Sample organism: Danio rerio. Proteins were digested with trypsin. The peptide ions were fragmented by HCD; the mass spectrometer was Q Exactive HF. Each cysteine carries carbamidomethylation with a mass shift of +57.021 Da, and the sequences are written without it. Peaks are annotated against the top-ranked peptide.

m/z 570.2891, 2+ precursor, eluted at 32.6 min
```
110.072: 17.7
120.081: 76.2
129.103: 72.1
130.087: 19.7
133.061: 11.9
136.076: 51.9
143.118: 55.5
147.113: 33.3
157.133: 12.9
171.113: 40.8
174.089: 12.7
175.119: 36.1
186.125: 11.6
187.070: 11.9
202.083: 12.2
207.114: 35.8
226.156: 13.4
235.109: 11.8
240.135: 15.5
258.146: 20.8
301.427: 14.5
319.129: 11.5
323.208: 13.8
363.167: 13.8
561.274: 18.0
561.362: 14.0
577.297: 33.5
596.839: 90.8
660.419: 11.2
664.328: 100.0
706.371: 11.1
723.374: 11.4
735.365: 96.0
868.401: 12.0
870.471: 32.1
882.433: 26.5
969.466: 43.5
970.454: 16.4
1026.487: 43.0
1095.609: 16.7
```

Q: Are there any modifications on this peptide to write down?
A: None to report.

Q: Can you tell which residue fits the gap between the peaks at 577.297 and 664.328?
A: Between the peaks lies a gap of 87.031, matching serine (S), for which the residue mass is 87.032.

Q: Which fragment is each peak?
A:
  175.119 y1 +R
  577.297 y5
  664.328 y6 +S
  735.365 y7 +A
  882.433 y8 +F
  969.466 y9 +S
  1026.487 y10 +G
  171.113 b2 +LG
  258.146 b3 +S
  240.135 b3-H2O
  143.118 a2
  207.114 int(SF-CO)
  235.109 int(SF)
  363.167 int(GSFA)
  120.081 imm. F

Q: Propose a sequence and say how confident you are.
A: LGSFASSSLDR
Certainty: 99%

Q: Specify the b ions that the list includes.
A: b2 and b3.

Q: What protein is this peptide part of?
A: NAD(P)(+)--arginine ADP-ribosyltransferase (art4, E7F1D1), residues 169 to 179.

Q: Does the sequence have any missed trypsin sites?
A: No missed sites.

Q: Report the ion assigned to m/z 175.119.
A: The m/z 175.119 peak is y1, meaning the last residue (R), charge 1+.